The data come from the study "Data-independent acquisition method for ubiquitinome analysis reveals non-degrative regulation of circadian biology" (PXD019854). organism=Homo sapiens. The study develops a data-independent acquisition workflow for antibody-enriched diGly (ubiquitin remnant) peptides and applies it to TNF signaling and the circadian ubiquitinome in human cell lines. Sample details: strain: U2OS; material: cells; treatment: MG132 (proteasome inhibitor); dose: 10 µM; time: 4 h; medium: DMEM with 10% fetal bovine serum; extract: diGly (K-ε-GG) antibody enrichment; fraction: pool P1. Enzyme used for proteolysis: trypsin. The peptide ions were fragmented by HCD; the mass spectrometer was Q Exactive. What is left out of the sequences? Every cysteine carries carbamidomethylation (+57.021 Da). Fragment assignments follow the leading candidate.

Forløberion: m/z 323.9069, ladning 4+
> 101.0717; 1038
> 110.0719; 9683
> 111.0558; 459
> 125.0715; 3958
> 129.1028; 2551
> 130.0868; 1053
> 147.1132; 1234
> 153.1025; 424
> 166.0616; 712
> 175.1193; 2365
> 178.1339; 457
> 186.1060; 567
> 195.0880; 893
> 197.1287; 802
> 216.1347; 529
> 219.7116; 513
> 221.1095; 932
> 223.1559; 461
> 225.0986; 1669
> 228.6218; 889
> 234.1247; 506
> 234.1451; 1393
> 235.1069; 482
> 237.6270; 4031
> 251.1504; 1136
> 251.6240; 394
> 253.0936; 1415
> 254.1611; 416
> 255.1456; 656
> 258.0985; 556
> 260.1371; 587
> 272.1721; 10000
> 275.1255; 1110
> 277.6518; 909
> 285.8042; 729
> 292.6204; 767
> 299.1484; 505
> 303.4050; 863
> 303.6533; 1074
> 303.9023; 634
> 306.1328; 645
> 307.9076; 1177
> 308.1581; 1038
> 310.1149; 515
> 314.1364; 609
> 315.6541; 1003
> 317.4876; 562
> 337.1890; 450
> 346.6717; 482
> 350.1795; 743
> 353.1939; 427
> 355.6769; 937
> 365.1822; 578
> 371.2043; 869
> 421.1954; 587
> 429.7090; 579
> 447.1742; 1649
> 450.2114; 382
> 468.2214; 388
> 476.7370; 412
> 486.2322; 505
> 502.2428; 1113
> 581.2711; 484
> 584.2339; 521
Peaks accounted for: 110.0719 H immonium | 129.1028 y1-H2O | 234.1451 y2 | 147.1132 y1 | 307.9076 prec-CH4SO^4 | 502.2428 b5-CH4SO | 130.0868 y1-NH3 | 308.1581 prec-CH4SO^4 13C | 101.0717 Q immonium | 355.6769 y6-NH3^2 | 371.2043 y3 | 350.1795 y9^3 | 365.1822 b4-CH4SO | 186.1060 y3^2 | 216.1347 y2-H2O | 486.2322 y4 | 235.1069 y4-NH3^2 | 353.1939 y3-H2O | 468.2214 y4-H2O | 450.2114 int PSHQ
Likeliest peptide: M[Oxidation]PPSHQLDHSK
Probability: 0.99
Monoisotopic mass: 1291.5979 Da
Precursor mass error: +0.4 ppm
Matched intensity: 35%
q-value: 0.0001
Protein: Rho GTPase-activating protein 1 (ARHGAP1, Q07960)
Residues: 93-103
Protein's organism: Homo sapiens
Observed mass: 1291.598 Da